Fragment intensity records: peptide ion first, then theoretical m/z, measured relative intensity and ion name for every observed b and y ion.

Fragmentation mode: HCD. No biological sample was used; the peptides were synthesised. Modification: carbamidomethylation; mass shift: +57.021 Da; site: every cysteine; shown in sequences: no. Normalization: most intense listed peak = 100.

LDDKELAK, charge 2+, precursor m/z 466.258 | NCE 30
147.113 46 y1
218.150 17 y2
229.118 27 b2
294.689 8 y5++
331.234 17 y3
344.145 7 b3
352.203 59 y6++
409.716 57 y7++
460.277 21 y4
472.240 5 b4
588.372 23 y5
601.283 26 b5
703.398 63 y6
714.367 10 b6
785.404 14 b7
818.425 100 y7

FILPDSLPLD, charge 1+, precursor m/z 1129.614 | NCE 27
261.160 20 b2
344.182 73 y3
374.244 26 b3
457.266 20 y4
673.356 99 b6
756.377 99 y7
786.440 100 b7
869.461 26 y8

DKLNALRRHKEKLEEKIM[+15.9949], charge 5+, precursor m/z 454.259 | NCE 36
166.053 100 y1
244.129 19 b2
279.137 39 y2
323.198 3 b8+++
357.213 8 b3
389.704 6 y6++
406.243 5 b7++
407.232 28 y3
411.583 3 b10+++
453.752 3 y7++
484.293 6 b8++
497.295 19 b12+++
518.273 12 y8++
534.990 3 b13+++
536.275 36 y4
578.004 3 b14+++
582.321 3 y9++
599.677 3 y14+++
637.691 11 y15+++
650.850 3 y10++
663.717 5 b16+++
665.317 19 y5
675.386 3 y16+++
745.439 5 b12++
778.401 3 y6
801.981 2 b13++
866.502 2 b14++
931.024 3 b15++

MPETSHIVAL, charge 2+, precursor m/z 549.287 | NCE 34
132.102 36 y1
203.139 55 y2
229.101 7 b2
302.207 7 y3
342.145 54 b6++
358.143 9 b3
398.687 43 b7++
448.221 12 b8++
459.191 3 b4
483.766 14 y9++
546.223 6 b5
683.282 100 b6
740.430 5 y7
796.366 27 b7
869.473 7 y8
895.434 7 b8
966.525 16 y9

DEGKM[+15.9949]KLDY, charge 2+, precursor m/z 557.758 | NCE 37
182.081 100 y1
245.077 78 b2
297.108 86 y2
302.098 11 b3
353.165 1 b6++
407.212 7 y6++
409.707 28 b7++
430.193 20 b4
435.723 49 y7++
467.221 26 b8++
500.244 8 y8++
538.287 32 y4
577.229 12 b5
685.323 24 y5
705.324 13 b6
813.417 4 y6
818.408 13 b7
870.439 25 y7
933.435 4 b8
999.482 1 y8

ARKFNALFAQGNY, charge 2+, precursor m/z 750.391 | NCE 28
182.081 21 y1
228.146 11 b2
296.124 35 y2
353.146 31 y3
356.240 10 b3
401.240 7 b7++
474.774 21 b8++
481.204 42 y4
503.309 15 b4
510.293 15 b9++
552.241 30 y5
574.322 60 b10++
602.833 23 b11++
617.352 20 b5
659.854 78 b12++
688.389 30 b6
699.310 18 y6
714.873 5 y12++
801.473 95 b7
948.541 100 b8
1019.578 81 b9
1147.637 50 b10
1204.659 28 b11
1318.702 5 b12

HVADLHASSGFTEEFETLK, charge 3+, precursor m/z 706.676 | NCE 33
147.113 37 y1
237.135 65 b2
260.197 20 y2
337.174 100 b6++
361.245 20 y3
372.693 33 b7++
416.209 22 b8++
423.199 47 b4
488.236 16 b10++
490.287 20 y4
536.283 84 b5
561.770 6 b11++
612.294 6 b12++
637.356 22 y5
673.342 16 b6
676.815 18 b13++
741.336 29 b14++
744.379 4 b7
766.398 16 y6
791.873 6 y14++
831.411 4 b8
848.415 4 y15++
879.392 4 b16++
895.441 20 y7
941.447 12 y17++
975.464 4 b10
990.981 4 y18++
996.488 27 y8
1143.557 12 y9
1200.578 20 y10
1287.610 12 y11
1374.642 25 y12
1445.679 16 y13

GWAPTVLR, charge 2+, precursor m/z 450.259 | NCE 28
175.119 3 y1
244.108 63 b2
288.203 2 y2
293.190 40 y5++
315.145 9 b3
328.708 7 y6++
387.271 3 y3
488.319 9 y4
585.372 100 y5
656.409 60 y6